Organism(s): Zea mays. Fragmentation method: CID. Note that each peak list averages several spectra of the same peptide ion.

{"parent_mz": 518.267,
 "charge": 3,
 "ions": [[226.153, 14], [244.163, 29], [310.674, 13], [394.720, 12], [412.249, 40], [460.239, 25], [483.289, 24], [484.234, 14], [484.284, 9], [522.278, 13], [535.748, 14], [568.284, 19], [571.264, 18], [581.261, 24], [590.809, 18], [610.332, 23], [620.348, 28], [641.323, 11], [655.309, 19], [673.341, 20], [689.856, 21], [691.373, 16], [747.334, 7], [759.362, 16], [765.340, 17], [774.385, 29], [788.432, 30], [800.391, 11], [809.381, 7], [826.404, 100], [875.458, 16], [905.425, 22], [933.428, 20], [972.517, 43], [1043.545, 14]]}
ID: SSPTHAPSPAHAPAPK
Conf.: high
PTMs: none; Molecular formula: C68H105N21O21; Order not shown by the fragments: P13-A14, P15-K16
Peak labels: y2-H2O at 226.153, y2 at 244.163, y6(2+) at 310.674, y8(2+) at 394.720, y4 at 412.249, y14(3+) at 460.239, y5 at 483.289, y5 iso1 at 484.284, y11(2+) at 522.278, b11(2+) at 535.748, b12(2+) at 571.264, b6 at 581.261, y12(2+) at 590.809, y6 at 620.348, y13(2+) at 641.323, b14(2+) at 655.309, y14(2+) at 689.856, y7 at 691.373, b8-H2O at 747.334, b8 at 765.340, y8 at 788.432, y9 at 875.458, a10 at 905.425, b10 at 933.428, y10 at 972.517, y11 at 1043.545